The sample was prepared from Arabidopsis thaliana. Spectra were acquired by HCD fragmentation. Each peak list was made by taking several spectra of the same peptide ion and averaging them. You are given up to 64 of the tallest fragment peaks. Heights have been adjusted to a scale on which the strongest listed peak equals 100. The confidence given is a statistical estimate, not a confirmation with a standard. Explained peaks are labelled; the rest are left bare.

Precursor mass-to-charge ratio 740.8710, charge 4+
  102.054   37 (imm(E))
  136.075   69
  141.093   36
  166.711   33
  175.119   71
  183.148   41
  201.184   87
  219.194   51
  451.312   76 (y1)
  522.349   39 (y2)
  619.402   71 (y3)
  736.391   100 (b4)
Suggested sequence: (+304.21)-M(+15.99)GINPIM(+15.99)M(+15.99)SAGELESGNAGEPAK(+304.21), about even